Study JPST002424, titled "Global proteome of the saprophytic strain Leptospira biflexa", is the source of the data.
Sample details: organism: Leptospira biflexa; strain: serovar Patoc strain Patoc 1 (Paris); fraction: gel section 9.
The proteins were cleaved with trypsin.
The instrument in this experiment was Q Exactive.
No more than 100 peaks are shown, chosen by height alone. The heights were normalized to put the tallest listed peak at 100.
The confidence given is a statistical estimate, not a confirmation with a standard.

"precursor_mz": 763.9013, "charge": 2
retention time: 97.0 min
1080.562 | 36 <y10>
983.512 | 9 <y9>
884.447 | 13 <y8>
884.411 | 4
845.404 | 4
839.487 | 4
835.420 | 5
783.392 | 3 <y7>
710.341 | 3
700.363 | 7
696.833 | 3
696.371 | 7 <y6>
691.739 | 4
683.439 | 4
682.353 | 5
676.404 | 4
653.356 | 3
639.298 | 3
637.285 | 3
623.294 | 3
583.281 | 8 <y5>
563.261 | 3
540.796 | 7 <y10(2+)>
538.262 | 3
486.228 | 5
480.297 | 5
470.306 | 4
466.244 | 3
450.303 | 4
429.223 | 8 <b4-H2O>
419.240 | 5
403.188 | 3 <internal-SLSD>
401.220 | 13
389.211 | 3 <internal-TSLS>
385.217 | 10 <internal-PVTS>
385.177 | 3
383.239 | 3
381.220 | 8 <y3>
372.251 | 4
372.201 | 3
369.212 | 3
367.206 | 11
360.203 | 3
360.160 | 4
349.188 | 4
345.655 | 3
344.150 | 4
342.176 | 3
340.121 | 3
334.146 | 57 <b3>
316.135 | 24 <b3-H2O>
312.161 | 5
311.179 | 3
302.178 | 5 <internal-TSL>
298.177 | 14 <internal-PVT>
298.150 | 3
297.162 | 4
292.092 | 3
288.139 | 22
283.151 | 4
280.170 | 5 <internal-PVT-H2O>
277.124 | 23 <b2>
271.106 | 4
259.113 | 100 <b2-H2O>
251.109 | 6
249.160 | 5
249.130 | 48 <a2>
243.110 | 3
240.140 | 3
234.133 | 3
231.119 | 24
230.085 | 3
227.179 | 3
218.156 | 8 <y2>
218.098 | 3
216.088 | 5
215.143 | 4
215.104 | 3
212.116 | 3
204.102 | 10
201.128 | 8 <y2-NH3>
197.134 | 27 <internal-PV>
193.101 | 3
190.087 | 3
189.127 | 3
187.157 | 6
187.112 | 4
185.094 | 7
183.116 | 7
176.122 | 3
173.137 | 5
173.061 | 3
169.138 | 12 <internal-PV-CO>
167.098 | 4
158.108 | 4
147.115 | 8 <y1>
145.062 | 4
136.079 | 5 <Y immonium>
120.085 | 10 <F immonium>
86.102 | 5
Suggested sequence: EFGLPVTSLSDYAK (prob. 0.99)
Mass error: +14.2 ppm; Explained intensity: 58%; Bonds covered: 11 of 13; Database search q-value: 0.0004; Precursor neutral mass: 1525.788 Da; Residues whose order the peaks leave open: E1-F2, S10-D11